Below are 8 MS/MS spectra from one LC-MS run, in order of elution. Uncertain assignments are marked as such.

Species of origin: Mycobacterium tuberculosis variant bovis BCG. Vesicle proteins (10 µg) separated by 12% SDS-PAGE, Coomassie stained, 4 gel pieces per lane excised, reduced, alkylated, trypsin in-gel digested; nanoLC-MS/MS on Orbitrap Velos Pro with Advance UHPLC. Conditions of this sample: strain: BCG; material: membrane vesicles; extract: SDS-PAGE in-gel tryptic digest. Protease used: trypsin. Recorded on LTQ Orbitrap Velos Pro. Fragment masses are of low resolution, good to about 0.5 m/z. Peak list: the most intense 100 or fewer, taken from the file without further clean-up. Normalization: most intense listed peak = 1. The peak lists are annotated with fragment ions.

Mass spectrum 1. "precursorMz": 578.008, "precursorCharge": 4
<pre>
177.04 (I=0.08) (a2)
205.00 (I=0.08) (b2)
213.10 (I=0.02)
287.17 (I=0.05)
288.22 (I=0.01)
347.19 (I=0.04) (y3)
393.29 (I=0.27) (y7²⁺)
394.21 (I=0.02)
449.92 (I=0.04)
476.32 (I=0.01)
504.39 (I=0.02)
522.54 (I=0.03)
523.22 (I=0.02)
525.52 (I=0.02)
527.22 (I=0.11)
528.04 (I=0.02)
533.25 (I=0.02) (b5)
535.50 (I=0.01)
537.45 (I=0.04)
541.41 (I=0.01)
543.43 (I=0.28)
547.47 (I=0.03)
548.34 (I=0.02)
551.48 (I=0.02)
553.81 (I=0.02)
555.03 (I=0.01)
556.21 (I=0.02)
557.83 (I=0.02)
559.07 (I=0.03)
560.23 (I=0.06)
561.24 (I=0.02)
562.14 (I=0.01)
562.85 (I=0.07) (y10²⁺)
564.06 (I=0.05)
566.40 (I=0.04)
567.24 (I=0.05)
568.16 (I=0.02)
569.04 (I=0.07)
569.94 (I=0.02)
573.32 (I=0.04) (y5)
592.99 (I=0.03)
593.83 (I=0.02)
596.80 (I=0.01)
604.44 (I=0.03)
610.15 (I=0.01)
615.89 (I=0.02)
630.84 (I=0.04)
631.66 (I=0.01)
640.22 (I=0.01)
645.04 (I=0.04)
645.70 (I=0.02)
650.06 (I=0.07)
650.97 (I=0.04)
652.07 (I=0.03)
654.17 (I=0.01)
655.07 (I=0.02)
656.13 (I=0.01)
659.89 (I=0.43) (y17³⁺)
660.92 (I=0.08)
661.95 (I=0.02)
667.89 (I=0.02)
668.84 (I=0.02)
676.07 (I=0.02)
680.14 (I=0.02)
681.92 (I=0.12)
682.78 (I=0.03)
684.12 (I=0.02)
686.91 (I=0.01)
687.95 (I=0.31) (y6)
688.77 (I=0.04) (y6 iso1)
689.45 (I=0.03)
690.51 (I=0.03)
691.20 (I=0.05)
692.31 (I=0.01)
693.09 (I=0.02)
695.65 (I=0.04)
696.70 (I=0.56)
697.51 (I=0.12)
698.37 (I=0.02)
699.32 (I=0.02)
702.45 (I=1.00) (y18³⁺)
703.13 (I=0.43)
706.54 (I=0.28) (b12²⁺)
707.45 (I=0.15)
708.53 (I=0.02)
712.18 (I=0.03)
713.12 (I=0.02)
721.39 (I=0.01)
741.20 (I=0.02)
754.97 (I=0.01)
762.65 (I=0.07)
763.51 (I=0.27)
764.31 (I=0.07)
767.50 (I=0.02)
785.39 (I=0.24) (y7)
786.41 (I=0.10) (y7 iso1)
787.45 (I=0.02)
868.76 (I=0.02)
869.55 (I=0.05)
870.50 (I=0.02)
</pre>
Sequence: GFQSIHESDMLLLPDPETAR + an iron(III) ion in place of three protons (+52.911 Da) (site open), probability 0.90

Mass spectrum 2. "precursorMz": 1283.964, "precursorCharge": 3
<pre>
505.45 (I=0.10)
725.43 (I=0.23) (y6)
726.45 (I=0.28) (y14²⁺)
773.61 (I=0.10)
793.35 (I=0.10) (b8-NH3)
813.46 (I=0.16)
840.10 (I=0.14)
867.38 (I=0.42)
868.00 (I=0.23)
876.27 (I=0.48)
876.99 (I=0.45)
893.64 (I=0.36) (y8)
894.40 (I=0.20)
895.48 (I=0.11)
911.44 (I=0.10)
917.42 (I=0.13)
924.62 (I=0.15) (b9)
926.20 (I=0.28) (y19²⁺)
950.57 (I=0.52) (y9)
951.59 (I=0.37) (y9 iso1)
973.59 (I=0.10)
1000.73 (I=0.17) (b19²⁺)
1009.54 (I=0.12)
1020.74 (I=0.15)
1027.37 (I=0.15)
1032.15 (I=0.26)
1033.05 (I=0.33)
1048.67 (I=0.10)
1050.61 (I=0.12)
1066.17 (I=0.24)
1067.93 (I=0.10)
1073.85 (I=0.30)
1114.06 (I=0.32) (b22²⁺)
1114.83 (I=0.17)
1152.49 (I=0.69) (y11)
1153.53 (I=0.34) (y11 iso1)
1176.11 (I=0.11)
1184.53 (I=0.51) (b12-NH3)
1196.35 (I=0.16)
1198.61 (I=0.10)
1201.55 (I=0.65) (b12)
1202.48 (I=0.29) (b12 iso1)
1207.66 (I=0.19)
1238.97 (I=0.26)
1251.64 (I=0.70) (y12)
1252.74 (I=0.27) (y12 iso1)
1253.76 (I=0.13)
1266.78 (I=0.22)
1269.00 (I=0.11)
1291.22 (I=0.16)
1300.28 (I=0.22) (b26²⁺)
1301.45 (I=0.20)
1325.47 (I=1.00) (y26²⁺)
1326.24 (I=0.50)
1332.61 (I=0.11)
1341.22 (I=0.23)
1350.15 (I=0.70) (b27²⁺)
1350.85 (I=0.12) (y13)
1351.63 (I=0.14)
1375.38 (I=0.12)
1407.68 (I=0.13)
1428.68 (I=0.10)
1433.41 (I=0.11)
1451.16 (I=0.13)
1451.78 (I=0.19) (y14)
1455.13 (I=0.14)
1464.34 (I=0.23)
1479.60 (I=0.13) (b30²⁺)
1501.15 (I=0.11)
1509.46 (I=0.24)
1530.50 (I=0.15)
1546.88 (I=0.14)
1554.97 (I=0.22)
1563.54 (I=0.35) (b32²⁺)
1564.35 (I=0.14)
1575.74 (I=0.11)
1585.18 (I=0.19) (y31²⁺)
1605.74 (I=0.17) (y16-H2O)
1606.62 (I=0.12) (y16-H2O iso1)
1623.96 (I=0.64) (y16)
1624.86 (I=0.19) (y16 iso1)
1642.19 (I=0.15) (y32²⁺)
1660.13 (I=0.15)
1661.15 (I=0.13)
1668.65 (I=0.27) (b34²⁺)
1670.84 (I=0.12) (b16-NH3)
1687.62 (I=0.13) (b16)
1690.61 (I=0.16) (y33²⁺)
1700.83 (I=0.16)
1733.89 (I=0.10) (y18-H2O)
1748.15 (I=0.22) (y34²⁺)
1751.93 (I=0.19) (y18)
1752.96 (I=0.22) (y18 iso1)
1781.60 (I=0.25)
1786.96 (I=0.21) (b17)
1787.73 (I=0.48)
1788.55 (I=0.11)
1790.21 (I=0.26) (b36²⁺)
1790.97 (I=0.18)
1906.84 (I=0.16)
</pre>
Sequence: GIANDPNQNGGYPEFLVNVVGAN[Deamidated]GTVVSDGPAPLDQPR, probability 0.75; GIANDPNQN[Deamidated]GGYPEFLVNVVGANGTVVSDGPAPLDQPR, probability 0.05

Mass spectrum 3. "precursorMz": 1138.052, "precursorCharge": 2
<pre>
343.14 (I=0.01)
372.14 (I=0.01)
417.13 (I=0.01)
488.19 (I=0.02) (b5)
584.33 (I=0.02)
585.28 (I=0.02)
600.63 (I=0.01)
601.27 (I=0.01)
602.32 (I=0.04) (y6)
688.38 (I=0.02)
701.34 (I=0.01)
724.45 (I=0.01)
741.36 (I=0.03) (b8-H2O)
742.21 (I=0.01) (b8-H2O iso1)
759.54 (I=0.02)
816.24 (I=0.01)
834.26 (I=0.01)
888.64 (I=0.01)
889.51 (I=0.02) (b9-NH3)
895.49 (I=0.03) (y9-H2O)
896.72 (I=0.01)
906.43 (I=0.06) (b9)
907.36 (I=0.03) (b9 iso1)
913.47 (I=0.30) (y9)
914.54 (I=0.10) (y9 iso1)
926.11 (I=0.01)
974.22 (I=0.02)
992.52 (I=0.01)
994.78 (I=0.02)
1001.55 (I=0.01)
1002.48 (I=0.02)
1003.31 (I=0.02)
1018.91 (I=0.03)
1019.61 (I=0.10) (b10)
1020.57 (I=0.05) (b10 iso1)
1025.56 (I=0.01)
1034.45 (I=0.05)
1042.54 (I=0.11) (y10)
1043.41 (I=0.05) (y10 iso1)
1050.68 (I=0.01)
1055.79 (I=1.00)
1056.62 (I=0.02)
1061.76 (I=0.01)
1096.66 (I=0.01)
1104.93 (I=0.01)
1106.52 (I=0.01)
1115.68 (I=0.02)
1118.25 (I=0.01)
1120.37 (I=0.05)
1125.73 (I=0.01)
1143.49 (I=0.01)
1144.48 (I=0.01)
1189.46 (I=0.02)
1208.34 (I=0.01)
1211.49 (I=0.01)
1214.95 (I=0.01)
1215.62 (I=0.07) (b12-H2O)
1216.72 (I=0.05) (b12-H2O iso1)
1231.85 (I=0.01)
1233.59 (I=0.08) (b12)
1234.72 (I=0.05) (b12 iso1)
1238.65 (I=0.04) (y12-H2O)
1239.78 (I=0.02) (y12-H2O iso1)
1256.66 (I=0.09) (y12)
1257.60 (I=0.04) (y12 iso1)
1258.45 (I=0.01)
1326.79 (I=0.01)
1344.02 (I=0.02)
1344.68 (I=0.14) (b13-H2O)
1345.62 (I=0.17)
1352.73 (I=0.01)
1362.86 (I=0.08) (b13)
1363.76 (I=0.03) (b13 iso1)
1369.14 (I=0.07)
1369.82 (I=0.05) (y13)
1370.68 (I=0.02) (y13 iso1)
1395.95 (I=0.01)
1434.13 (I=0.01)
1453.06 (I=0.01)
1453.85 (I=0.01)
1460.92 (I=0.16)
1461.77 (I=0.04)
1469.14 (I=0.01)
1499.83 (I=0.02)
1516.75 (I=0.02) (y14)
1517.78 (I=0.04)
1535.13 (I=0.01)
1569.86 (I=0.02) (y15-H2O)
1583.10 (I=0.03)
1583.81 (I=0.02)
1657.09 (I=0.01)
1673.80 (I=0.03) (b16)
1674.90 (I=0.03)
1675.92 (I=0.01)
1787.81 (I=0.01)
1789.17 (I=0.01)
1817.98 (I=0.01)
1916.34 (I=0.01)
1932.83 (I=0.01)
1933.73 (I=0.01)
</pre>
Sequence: [Carbamidomethyl]-C[Carbamidomethyl]AAGAISAFLLTEPDVGSDPAR, probability 0.70

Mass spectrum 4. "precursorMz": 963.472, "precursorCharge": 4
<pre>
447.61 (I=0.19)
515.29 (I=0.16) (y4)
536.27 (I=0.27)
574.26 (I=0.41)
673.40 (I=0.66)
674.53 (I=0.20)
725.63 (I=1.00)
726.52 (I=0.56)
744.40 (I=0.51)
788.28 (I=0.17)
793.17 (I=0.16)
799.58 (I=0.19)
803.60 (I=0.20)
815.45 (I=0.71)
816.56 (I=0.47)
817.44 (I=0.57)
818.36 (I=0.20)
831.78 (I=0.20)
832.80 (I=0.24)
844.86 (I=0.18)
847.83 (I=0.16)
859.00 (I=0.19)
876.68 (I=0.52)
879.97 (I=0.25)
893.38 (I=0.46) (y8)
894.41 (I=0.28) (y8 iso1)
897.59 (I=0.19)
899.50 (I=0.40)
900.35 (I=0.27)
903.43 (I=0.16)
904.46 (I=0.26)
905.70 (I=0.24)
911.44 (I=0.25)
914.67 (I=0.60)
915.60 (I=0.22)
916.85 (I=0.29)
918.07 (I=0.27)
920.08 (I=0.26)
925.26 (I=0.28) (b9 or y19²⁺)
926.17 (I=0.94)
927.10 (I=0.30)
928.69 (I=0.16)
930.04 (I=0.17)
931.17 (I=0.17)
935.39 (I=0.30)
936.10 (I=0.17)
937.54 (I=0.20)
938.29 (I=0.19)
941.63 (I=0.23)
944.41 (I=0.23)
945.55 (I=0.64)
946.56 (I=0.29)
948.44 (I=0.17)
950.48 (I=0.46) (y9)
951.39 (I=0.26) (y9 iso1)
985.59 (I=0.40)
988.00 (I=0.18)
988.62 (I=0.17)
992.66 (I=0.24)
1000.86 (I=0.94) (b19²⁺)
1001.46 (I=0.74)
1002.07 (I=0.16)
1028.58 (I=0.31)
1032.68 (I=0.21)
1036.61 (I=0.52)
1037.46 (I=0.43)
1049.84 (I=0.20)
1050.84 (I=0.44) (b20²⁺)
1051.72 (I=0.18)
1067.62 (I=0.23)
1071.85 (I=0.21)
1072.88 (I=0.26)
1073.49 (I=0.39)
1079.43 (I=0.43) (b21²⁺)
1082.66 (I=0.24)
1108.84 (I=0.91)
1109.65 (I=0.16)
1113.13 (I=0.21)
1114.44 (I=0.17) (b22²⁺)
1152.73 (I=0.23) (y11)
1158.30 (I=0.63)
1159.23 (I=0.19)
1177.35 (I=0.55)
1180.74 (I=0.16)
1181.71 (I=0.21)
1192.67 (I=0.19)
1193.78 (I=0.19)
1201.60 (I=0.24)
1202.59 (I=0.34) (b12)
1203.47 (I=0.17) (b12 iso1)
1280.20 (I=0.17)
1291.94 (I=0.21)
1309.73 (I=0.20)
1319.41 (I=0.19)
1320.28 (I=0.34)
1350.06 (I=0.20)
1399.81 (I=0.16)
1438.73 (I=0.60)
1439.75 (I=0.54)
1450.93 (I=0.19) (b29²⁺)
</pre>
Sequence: GIANDPNQN[Deamidated]GGYPEFLVNVVGANGTVVSDGPAPLDQPR isolated at M+1, probability 0.35; GIAN[Deamidated]DPNQNGGYPEFLVNVVGANGTVVSDGPAPLDQPR isolated at M+1, probability 0.10; GIANDPN[Deamidated]QNGGYPEFLVNVVGANGTVVSDGPAPLDQPR isolated at M+1, probability 0.05; GIANDPNQNGGYPEFLVNVVGAN[Deamidated]GTVVSDGPAPLDQPR isolated at M+1, probability 0.05

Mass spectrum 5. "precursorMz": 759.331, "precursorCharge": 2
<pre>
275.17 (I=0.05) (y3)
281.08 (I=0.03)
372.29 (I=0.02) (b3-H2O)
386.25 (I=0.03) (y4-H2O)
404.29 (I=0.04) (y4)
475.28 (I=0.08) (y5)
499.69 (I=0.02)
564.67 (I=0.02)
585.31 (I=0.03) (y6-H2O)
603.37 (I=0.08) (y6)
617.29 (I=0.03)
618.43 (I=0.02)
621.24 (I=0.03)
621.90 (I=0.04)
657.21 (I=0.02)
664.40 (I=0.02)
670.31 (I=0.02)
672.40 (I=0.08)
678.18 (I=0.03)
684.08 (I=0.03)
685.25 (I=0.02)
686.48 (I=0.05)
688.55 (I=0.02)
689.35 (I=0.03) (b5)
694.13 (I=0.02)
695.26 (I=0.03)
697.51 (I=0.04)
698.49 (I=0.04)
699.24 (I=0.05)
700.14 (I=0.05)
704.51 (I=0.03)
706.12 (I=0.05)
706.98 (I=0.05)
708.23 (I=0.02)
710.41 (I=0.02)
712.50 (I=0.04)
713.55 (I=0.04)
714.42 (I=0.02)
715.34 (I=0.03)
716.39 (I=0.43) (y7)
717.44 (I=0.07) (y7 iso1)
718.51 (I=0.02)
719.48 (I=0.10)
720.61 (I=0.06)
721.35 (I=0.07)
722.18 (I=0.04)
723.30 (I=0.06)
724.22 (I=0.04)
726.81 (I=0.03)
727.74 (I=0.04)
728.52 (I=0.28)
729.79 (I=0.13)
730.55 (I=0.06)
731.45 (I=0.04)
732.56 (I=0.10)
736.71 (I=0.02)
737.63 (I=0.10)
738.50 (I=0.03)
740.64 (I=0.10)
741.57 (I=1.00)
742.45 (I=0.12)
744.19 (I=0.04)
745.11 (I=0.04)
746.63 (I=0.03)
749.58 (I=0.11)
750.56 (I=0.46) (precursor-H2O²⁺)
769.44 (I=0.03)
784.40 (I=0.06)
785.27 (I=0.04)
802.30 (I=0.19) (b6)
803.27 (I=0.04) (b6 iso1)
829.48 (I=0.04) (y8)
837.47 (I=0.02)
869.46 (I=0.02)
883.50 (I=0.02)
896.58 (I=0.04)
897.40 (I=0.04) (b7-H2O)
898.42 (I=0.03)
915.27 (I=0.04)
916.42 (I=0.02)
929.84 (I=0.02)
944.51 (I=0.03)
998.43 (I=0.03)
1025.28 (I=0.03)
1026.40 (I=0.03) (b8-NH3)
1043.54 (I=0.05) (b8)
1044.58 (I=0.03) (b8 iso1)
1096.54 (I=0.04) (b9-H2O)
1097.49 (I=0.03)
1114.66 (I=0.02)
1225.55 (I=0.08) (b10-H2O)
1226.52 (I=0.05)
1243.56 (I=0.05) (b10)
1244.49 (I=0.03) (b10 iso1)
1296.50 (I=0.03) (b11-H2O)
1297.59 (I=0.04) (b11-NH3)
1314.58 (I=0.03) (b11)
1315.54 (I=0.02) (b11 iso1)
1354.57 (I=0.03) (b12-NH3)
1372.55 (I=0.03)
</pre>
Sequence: EFLMDLLQAEAGK plus an iron(III) ion in place of three protons (+52.911 Da), site not determined, probability 0.90

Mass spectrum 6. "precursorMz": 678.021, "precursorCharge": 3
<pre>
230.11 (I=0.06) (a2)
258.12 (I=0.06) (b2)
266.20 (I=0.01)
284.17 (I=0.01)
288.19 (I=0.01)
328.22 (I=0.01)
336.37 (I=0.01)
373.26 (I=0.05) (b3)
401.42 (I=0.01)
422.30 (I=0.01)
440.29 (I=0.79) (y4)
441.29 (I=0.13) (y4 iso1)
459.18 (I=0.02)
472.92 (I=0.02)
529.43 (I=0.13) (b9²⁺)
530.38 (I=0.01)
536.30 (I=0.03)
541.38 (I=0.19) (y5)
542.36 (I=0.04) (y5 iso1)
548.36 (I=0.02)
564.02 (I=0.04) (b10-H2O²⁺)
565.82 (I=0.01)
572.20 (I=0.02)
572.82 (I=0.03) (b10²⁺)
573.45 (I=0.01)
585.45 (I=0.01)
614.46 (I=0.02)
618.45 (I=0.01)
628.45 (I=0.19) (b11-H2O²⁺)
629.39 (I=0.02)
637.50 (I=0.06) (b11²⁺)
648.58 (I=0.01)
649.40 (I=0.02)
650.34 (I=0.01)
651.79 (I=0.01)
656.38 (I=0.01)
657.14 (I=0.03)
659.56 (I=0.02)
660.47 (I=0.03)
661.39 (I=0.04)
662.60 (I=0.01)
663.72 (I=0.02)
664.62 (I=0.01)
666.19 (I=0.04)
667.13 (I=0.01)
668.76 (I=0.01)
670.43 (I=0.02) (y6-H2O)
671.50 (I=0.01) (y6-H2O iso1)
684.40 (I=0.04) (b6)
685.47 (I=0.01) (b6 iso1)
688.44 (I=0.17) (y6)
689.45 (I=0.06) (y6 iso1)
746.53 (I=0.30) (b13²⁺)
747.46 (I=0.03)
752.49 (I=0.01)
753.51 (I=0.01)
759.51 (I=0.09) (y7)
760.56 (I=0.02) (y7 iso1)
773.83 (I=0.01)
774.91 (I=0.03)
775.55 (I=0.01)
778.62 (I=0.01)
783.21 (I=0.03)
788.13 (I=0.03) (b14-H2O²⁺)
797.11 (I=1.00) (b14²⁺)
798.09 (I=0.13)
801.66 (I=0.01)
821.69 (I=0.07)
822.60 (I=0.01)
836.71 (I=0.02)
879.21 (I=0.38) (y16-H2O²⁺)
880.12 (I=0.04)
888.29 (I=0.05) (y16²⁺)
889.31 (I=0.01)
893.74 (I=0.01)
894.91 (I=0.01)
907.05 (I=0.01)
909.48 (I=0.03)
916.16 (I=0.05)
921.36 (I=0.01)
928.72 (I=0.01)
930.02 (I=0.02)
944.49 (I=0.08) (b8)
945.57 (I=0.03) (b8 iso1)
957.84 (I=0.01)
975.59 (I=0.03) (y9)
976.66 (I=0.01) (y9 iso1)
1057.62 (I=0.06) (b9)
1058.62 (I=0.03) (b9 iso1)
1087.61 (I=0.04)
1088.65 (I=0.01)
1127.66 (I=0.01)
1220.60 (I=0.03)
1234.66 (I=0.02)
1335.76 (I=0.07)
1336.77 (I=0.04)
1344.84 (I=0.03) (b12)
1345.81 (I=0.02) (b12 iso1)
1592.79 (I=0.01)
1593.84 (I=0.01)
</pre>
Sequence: [Carbamidomethyl]-TVDPDVLFLSEAFTPPAR, probability 0.70

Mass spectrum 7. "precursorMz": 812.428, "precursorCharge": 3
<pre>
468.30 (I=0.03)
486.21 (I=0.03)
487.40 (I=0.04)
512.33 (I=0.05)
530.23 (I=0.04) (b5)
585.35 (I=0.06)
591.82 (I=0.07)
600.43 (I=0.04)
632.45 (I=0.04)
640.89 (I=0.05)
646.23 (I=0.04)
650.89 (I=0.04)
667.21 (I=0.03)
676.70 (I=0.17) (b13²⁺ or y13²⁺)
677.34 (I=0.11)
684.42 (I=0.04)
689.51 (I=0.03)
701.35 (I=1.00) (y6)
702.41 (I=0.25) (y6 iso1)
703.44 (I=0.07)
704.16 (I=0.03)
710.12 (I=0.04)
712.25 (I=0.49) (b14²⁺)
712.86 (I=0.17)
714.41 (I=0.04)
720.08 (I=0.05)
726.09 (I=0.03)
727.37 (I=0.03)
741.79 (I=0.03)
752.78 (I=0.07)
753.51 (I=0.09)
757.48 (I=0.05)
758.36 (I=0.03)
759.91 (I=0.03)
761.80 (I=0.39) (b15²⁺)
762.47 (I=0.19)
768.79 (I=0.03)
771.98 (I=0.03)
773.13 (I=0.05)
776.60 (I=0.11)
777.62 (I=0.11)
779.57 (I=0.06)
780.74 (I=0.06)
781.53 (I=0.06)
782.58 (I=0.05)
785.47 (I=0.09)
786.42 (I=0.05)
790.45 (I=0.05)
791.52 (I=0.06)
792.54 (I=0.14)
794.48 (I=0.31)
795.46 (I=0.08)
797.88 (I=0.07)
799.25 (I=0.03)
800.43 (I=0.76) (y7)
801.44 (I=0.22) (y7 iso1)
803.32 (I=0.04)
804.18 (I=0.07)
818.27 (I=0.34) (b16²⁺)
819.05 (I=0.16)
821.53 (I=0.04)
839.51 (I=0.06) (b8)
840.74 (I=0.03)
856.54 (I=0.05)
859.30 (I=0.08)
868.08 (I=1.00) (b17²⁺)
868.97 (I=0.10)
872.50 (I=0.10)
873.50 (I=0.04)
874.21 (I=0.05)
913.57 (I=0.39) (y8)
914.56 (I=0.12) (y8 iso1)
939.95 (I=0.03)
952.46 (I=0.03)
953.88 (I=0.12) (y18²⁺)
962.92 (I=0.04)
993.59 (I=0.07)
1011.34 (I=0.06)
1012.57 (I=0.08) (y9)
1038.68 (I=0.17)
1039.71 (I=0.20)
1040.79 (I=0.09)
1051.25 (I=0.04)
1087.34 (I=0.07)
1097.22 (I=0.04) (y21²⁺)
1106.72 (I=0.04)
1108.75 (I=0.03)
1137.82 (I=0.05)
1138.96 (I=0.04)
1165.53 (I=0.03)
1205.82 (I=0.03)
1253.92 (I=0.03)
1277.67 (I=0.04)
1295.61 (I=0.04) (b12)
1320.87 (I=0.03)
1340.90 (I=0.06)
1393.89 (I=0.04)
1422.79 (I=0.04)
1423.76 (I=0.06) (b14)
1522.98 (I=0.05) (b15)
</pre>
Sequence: ELTADPLVDQ[Deamidated]VIGAVIVPDQGER, probability 0.90
Explained intensity: 52%; Stretches of unproven order: E1-L2, T3-D5, P6-V8, D9-I12, G13-A14, P18-R23

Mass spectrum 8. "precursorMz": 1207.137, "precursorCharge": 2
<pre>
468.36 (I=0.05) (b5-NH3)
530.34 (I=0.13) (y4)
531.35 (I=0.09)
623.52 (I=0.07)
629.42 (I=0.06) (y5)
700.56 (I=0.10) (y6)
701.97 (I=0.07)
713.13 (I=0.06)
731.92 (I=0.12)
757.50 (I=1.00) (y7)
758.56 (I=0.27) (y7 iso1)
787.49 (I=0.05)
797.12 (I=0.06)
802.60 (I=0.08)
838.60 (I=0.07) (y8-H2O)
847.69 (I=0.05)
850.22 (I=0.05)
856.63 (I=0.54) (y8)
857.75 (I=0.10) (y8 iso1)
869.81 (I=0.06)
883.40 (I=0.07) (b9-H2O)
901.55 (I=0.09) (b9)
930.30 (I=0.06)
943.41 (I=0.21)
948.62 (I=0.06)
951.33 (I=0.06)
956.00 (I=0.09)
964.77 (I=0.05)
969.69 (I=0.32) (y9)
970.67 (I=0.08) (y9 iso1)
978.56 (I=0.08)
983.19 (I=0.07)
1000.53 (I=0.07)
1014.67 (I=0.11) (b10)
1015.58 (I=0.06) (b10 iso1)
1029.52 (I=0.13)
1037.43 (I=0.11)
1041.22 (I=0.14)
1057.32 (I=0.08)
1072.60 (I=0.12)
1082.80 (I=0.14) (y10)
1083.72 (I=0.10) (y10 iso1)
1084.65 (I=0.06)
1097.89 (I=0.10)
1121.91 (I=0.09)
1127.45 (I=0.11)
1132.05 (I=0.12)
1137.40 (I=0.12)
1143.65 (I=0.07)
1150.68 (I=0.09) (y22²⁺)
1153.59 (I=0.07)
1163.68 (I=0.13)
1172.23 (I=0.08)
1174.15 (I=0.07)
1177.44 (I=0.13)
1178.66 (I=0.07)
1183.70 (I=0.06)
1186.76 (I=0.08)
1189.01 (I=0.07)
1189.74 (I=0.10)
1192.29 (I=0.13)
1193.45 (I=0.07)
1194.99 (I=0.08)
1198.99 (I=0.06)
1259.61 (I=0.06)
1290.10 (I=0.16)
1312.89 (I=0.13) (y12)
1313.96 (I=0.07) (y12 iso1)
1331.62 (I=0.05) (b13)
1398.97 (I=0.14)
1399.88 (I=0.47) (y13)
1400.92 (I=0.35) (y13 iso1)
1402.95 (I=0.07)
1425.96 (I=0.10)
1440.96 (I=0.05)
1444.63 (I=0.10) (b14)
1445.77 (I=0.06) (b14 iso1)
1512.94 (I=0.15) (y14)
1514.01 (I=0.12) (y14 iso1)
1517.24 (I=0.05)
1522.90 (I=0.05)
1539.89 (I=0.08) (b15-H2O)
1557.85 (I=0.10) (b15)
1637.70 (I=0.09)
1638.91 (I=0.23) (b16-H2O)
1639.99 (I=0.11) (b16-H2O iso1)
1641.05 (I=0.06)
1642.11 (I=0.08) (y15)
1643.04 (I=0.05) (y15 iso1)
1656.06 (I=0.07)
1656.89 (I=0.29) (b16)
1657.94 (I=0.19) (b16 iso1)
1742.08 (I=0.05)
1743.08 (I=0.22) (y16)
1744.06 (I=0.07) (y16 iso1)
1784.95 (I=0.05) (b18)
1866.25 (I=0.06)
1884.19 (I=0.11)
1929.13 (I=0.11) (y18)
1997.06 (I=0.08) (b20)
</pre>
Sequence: LDAGQGETELSN[Deamidated]DLLVGAVLLER, probability 0.85
Explained intensity: 56%; Stretches of unproven order: D2-Q5, G6-E7, N12-D13, L21-R23